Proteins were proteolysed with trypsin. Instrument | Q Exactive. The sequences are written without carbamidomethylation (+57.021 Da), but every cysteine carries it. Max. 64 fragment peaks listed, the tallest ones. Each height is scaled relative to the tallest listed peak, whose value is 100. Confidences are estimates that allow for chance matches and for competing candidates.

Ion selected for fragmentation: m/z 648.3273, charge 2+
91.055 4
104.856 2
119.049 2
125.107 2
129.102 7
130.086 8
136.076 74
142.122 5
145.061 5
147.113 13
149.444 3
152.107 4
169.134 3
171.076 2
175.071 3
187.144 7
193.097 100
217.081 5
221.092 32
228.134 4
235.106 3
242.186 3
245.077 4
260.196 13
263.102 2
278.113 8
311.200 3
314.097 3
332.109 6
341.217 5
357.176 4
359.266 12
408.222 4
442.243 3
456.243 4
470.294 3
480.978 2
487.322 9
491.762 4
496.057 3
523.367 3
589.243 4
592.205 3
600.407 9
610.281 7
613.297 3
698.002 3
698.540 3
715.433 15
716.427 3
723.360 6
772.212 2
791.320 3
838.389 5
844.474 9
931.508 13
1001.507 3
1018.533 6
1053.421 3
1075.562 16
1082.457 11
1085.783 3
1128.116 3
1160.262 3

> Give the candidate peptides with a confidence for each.
1) GYGSSEDIQVLK, 0.99

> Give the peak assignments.
a2	193.097
immonium Y	136.076
b2	221.092
y10	1075.562
y6	715.433
y1	147.113
y8	931.508
y2	260.196
y3	359.266
y7	844.474
y5	600.407
y4	487.322
b3	278.113
y1-NH3	130.086
y1-H2O	129.102
y9	1018.533
int(SED)	332.109
int(SE)	217.081
int(GS)	145.061
int(IQV)	341.217
int(DIQ)	357.176
int(QV)	228.134
int(DIQV)	456.243
int(ED)	245.077
y2-H2O	242.186
int(SS)	175.071
int(SED-H2O)	314.097
y4-NH3	470.294
b8-H2O	791.320
y9-NH3	1001.507

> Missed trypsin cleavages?
There are none.